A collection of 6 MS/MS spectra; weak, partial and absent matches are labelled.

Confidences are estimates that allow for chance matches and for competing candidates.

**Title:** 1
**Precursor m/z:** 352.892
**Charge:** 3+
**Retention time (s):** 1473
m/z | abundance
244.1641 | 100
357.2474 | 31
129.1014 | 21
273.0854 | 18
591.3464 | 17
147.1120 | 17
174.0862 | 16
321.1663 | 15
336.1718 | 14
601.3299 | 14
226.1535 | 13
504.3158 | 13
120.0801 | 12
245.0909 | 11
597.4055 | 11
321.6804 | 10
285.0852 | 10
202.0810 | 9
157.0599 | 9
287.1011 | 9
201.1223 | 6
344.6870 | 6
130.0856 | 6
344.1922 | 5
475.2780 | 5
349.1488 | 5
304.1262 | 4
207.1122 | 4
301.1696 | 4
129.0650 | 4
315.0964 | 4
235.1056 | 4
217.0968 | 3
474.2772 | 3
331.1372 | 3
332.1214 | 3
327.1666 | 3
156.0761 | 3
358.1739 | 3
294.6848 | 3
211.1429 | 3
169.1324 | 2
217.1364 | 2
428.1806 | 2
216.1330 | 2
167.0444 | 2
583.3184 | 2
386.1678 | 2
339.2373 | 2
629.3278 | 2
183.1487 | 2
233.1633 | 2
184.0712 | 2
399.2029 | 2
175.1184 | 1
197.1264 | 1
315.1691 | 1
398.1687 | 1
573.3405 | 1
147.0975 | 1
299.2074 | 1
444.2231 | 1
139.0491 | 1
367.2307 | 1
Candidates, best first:
  IMSKPIIVR, 0.70
Observed mass: 1055.654 Da
Labelled peaks:
ion	m/z
y1 +R	175.12
y5	597.41
y5++	299.21
a2	217.14

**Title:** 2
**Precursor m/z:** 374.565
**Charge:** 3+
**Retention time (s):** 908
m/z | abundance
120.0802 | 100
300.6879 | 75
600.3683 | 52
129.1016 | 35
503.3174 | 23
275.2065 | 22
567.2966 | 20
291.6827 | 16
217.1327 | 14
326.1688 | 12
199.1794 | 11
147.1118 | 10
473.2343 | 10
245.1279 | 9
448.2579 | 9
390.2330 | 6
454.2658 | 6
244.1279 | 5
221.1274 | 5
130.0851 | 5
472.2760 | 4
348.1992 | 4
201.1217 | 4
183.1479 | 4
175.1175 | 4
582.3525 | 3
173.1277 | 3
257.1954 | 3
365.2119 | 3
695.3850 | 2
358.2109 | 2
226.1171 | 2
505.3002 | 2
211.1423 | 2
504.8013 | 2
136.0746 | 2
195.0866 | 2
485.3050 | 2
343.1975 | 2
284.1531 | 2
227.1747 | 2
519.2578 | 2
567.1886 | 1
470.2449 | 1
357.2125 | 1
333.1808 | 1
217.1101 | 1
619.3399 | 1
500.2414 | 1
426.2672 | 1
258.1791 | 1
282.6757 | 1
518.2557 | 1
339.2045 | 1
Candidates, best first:
  LISIKPHSAR, 0.90
Intensity explained: 11% | Observed mass: 1120.673 Da | Residues whose order the peaks leave open: S3-I4, H7-A9
Labelled peaks:
ion	m/z
y1 +R	175.12
y4 +HSA	470.24
y5 +P	567.30
y5++	284.15
y6 +K	695.39
y6++	348.20
y8++ +SI	448.26
y9++ +I	504.80
b2 +LI	227.17
a2	199.18
y9++ 13C	505.30

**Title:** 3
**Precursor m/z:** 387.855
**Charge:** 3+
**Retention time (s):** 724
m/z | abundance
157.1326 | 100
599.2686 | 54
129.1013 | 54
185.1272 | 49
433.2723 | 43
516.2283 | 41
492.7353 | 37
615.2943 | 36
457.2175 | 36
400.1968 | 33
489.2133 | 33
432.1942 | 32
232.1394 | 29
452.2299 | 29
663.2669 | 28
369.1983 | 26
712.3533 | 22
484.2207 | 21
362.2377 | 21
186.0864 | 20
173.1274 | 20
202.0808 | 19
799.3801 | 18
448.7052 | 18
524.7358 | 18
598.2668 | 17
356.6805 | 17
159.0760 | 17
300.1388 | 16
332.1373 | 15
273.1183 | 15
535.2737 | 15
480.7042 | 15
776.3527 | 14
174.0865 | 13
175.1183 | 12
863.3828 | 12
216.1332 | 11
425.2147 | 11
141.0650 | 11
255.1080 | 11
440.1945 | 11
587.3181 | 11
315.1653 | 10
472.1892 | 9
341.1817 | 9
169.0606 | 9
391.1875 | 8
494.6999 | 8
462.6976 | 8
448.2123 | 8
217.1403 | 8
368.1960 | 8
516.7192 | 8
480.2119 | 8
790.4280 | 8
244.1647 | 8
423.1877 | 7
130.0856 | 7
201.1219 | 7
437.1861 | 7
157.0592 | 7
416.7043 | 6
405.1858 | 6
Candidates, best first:
  LANSLM[Oxidation]M[Oxidation]HGR, 0.99
Intensity explained: 56% | Observed mass: 1160.543 Da | Residues whose order the peaks leave open: none
Labelled peaks:
ion	m/z
y1 +R	175.12
y2 +G	232.14
y3 +H	369.20
y4 +M[Oxidation]	516.23
y5 +M[Oxidation]	663.27
y5++	332.14
y6 +L	776.35
y7 +S	863.38
y7++	432.19
y8++ +N	489.21
y9++ +A	524.74
b2 +LA	185.13
y5-CH4SO	599.27
y5-CH4SO++	300.14
y6-CH4SO	712.35
y7-CH4SO	799.38
y7-CH4SO++	400.20
y7-H2O++	423.19
y8-CH4SO++	457.22
y8-H2O++	480.21
y8-NH3++	480.70
y9-CH4SO++	492.74
b4-H2O	368.20
a2	157.13
int ANS-H2O	255.11
int ANS	273.12
int NSL	315.17

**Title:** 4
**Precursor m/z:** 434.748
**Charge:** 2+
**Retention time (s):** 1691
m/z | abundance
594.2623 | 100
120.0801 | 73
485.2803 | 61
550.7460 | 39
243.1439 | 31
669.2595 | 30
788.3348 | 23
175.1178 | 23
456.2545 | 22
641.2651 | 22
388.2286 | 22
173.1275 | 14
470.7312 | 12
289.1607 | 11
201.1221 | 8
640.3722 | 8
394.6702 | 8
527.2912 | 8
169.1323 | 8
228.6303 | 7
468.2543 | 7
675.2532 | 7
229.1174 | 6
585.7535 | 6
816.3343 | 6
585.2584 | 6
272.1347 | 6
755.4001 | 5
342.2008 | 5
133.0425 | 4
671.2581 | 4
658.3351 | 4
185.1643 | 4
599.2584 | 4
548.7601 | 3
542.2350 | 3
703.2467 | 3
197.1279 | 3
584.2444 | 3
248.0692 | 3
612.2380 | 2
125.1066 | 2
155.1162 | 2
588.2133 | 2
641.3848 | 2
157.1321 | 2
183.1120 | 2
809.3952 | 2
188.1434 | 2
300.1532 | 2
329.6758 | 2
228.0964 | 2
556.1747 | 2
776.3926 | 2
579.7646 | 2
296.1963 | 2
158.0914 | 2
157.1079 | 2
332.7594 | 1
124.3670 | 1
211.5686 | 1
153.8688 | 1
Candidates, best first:
  LDLAPPSR, 0.90
Intensity explained: 14% | Observed mass: 867.481 Da | Residues whose order the peaks leave open: P5-S7
Labelled peaks:
ion	m/z
y1 +R	175.12
y4 +PPS	456.25
y4++	228.63
y5 +A	527.29
y6 +L	640.37
y7 +D	755.40
b2 +LD	229.12
b3 +L	342.20
y1-H2O	157.11
y1-NH3	158.09
a2	201.12

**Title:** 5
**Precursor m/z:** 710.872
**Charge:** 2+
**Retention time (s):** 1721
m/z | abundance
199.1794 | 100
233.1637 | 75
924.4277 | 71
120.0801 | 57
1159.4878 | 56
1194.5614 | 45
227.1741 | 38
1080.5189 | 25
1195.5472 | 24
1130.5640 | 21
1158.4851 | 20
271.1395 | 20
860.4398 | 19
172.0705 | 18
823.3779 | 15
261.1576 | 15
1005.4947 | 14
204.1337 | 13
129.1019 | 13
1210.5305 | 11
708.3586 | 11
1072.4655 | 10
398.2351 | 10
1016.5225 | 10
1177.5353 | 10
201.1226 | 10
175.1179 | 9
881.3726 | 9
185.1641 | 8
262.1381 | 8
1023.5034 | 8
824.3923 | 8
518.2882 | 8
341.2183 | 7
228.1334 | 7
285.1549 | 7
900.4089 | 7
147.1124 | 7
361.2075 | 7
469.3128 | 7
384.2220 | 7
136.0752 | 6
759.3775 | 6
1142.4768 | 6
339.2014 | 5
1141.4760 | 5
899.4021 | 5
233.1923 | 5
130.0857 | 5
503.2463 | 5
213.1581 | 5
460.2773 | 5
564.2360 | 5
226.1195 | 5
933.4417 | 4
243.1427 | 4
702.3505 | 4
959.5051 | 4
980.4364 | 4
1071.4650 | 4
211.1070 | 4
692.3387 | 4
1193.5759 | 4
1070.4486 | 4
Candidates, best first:
  IINGVTDTM[Oxidation]VVDK, 0.99
Intensity explained: 54% | Observed mass: 1419.729 Da | Residues whose order the peaks leave open: T8-M9
Labelled peaks:
ion	m/z
y1 +K	147.11
y2 +D	262.14
y3 +V	361.21
y4 +V	460.28
y6 +TM[Oxidation]	708.36
y7 +D	823.38
y8 +T	924.43
y9 +V	1023.50
y10 +G	1080.52
y11 +N	1194.56
b2 +II	227.17
b3 +N	341.22
b4 +G	398.24
y1-H2O	129.10
y1-NH3	130.09
y9-CH4SO	959.51
y9-H2O	1005.49
y9-H2O++	503.25
y10-CH4SO	1016.52
y11-CH4SO	1130.56
y11-NH3	1177.54
a2	199.18
precursor-NH3++	702.35
int NG	172.07
int VT	201.12
int IN	228.13
int NGV	271.14
int ING	285.15
int INGV	384.22

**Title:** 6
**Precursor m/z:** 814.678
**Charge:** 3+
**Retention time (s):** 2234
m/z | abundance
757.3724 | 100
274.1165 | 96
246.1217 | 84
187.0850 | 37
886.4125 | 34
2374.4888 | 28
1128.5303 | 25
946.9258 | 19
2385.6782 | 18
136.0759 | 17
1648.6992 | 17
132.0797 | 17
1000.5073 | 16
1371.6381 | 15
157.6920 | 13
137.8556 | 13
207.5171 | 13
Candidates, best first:
  SWYDSSSEENEELEPSGHGFR, 0.90
Intensity explained: 66% | Observed mass: 2441.012 Da | Residues whose order the peaks leave open: S1-W2, Y3-E9, N10-E11, E12-L13, P15-R21
Labelled peaks:
ion	m/z
y7	757.37
y8 +E	886.41
y10 +EL	1128.53
y12 +NE	1371.64
b2 +SW	274.12
a2	246.12
imm Y	136.08

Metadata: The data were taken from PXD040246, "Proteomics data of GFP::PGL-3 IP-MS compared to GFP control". Taxon: Caenorhabditis elegans. Sample conditions: material: embryos; treatment: heat stress (26 °C); extract: GFP-Trap immunoprecipitation. Protease: trypsin. Fragment spectra were generated by HCD and measured on Orbitrap Exploris 480.